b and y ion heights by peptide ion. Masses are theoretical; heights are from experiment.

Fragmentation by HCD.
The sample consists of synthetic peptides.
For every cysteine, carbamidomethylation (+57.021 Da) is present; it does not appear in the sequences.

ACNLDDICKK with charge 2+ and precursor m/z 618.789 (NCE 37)
147.113 82 y1
232.075 100 b2
275.208 62 y2
346.118 29 b3
435.238 73 y3
548.323 32 y4
663.349 37 y5
778.376 61 y6
891.460 30 y7
1005.503 50 y8

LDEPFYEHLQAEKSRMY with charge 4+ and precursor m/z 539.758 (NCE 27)
182.081 3 y1
229.118 20 b2
342.679 1 y5^2
358.161 4 b3
421.549 1 y10^3
442.718 1 y7^2
455.214 1 b4
464.563 1 y11^3
469.223 1 y3
506.748 1 y8^2
518.917 4 y12^3
556.255 3 y4
563.290 3 y9^2
567.940 7 y13^3
600.291 100 y14^3
602.282 1 b5
631.819 7 y10^2
643.305 3 y15^3
681.647 14 y16^3
684.350 2 y5
696.340 8 y11^2
777.872 13 y12^2
813.392 1 y6
851.406 9 y13^2
884.429 1 y7
899.933 14 y14^2
1012.488 1 y8
1125.572 1 y9

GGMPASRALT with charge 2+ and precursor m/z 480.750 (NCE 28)
115.050 1 b2
120.066 5 y1
233.150 1 y2
246.091 3 b3
329.160 1 b7^2
358.208 100 y7^2
364.679 1 b8^2
414.181 1 b5
421.221 1 b9^2
423.729 2 y8^2
460.288 1 y4
501.213 1 b6
547.320 9 y5
618.357 13 y6
657.314 1 b7
715.410 47 y7
728.351 2 b8
841.435 3 b9
846.450 1 y8

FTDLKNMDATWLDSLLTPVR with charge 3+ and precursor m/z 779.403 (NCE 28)
175.119 7 y1
249.123 8 b2
364.150 8 b3
371.240 50 y3
472.288 72 y4
585.372 88 y5
600.343 7 y10^2
662.306 13 b11^2
698.456 22 y6
718.848 8 b12^2
776.361 11 b13^2
785.488 33 y7
819.877 9 b14^2
900.515 100 y8
965.440 6 b8
1013.599 42 y9
1036.477 11 b9
1137.525 36 b10
1323.604 11 b11

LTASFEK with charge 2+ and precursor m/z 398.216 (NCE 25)
147.113 4 y1
215.139 26 b2
276.155 7 y2
291.150 1 y5^2
341.674 2 y6^2
423.224 7 y3
510.256 17 y4
581.293 100 y5
682.341 86 y6

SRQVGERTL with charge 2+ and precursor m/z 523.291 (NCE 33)
132.102 12 y1
233.150 23 y2
244.140 37 b2
372.199 9 b3
389.251 32 y3
407.220 90 b7^2
457.744 30 b8^2
471.267 53 b4
479.775 8 y8^2
518.293 7 y4
528.289 16 b5
575.315 89 y5
657.331 58 b6
674.383 60 y6
802.442 100 y7

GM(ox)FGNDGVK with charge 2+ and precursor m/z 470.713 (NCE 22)
147.113 5 y1
205.064 39 b2
246.181 1 y2
303.203 4 y3
352.133 7 b3
368.685 3 y7^2
409.154 1 b4
418.230 1 y4
442.203 10 y8^2
532.273 3 y5
589.294 29 y6
638.224 1 b6
736.362 100 y7
794.314 1 b8

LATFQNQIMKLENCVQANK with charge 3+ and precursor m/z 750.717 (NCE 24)
147.113 9 y1
185.128 43 b2
286.176 25 b3
332.193 9 y3
433.245 7 b4
602.311 28 y10^2
644.858 31 b11^2
675.346 7 b6
709.379 11 b12^2
719.350 8 y6
724.373 8 y12^2
788.403 21 y13^2
833.393 39 y7
845.424 63 y14^2
846.416 18 b14^2
909.453 66 y15^2
982.988 44 y16^2
1033.511 100 y17^2
1047.529 9 b9
1069.030 19 y18^2

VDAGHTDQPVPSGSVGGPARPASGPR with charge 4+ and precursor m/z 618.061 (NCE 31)
175.119 1 y1
215.103 2 b2
272.172 1 y2
286.140 1 b3
292.661 1 y6^2
329.193 1 y3
343.161 1 b4
348.651 1 b7^2
370.712 1 y7^2
412.680 7 b8^2
416.225 1 y4
454.757 1 y9^2
461.207 11 b9^2
480.220 1 b5
483.267 1 y10^2
483.923 15 y16^3
510.741 2 b10^2
511.778 3 y11^2
559.267 1 b11^2
561.312 1 y12^2
581.268 1 b6
584.315 1 y6
604.828 1 y13^2
633.339 5 y14^2
676.855 7 y15^2
696.295 1 b7
709.695 1 y22^3
725.381 100 y16^2
752.381 1 y24^3
774.916 1 y17^2
790.723 1 y25^3
823.442 1 y18^2
824.353 19 b8
887.471 1 y19^2
921.406 1 b9
1020.474 2 b10

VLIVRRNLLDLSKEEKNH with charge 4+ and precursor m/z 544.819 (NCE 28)
156.077 43 y1
213.160 4 b2
264.132 3 y4^2
270.120 8 y2
328.654 10 y5^2
369.261 3 b6^2
392.701 10 y6^2
398.215 7 y3
436.217 6 y7^2
492.759 32 y8^2
527.257 20 y4
532.622 2 y13^3
550.674 21 b14^3
593.688 7 b15^3
596.880 100 b10^2
636.386 15 b16^3
653.422 21 b11^2
655.373 2 y16^3
656.300 25 y5
663.357 3 y11^2
674.400 38 b17^3
693.067 2 y17^3
696.938 53 b12^2
720.378 2 y12^2
760.985 30 b13^2
784.395 5 y6
825.507 5 b14^2
890.028 3 b15^2

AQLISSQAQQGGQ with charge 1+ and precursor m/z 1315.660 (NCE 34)
147.076 10 y1
200.103 86 b2
204.098 8 y2
261.119 7 y3
313.187 100 b3
389.178 23 y4
426.271 20 b4
513.303 8 b5
517.237 9 y5
588.274 7 y6
600.335 7 b6
716.332 1 y7
728.394 7 b7
799.431 11 b8
803.364 1 y8
890.396 1 y9
927.489 2 b9
1055.548 1 b10
1112.569 1 b11

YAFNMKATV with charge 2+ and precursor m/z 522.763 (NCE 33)
118.086 46 y1
219.134 23 y2
235.108 100 b2
418.266 28 y4
549.307 31 y5
663.349 42 y6
810.418 37 y7
881.455 20 y8